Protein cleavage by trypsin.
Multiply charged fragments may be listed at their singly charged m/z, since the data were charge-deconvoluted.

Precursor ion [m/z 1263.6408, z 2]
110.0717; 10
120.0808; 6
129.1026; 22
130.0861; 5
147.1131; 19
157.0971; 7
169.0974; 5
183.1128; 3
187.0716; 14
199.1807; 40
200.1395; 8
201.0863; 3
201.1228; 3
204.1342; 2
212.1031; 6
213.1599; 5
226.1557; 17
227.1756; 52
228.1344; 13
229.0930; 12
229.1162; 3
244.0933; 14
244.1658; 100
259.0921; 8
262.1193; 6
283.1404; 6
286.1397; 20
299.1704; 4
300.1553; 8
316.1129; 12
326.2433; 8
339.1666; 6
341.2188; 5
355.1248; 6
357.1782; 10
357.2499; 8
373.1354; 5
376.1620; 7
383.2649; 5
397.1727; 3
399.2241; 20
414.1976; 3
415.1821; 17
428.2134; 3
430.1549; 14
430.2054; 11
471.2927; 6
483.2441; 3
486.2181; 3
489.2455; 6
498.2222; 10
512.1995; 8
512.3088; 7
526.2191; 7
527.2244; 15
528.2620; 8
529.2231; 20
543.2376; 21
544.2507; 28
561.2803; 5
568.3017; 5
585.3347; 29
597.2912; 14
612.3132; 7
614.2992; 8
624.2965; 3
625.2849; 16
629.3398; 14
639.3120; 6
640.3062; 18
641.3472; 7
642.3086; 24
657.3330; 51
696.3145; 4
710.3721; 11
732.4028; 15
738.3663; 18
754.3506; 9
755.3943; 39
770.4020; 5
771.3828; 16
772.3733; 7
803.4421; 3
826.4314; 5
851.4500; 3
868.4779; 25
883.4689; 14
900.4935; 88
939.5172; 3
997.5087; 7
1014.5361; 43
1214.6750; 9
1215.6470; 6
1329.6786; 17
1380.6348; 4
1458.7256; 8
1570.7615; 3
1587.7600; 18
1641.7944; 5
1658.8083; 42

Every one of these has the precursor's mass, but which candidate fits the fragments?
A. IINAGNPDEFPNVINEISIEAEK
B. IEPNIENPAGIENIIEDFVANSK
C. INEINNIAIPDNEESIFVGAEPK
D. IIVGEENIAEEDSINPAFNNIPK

Select D (IIVGEENIAEEDSINPAFNNIPK). For the b and y ions, the match counts are 3 for A, 1 for B, 4 for C and 21 for D.

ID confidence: 99%
Matched peaks:
120.0808,immonium F
129.1026,y1-H2O
130.0861,y1-NH3
147.1131,y1
157.0971,int(VG)
169.0974,int(PA)
183.1128,int(SI-H2O)
187.0716,int(GE)
199.1807,a2
200.1395,int(NI-CO)
201.0863,int(AE)
201.1228,int(SI)
212.1031,int(NP)
213.1599,int(IV)
226.1557,y2-H2O
227.1756,b2
228.1344,int(NI)
229.0930,int(NN)
244.0933,int(EN)
244.1658,y2
259.0921,int(EE)
262.1193,int(FN)
283.1404,int(NPA)
286.1397,int(VGE)
299.1704,int(NIA)
316.1129,int(GEE)
326.2433,b3
339.1666,int(ENI-H2O)
355.1248,int(EEN-H2O)
357.1782,int(ENI)
357.2499,y3
373.1354,int(EEN)
376.1620,int(FNN)
383.2649,b4
399.2241,int(IVGE)
415.1821,int(VGEE)
428.2134,int(ENIA)
430.1549,int(GEEN)
430.2054,int(NPAF)
471.2927,y4
486.2181,int(EENI)
489.2455,int(FNNI)
512.3088,b5
544.2507,int(PAFNN)
585.3347,y5
641.3472,b6
657.3330,int(PAFNNI)
732.4028,y6
738.3663,b7-NH3
755.3943,b7
803.4421,y7
851.4500,b8-NH3
868.4779,b8
883.4689,y8-NH3
900.4935,y8
939.5172,b9
997.5087,y9-NH3
1014.5361,y9
1329.6786,y12
1458.7256,y13
1587.7600,y14
1658.8083,y15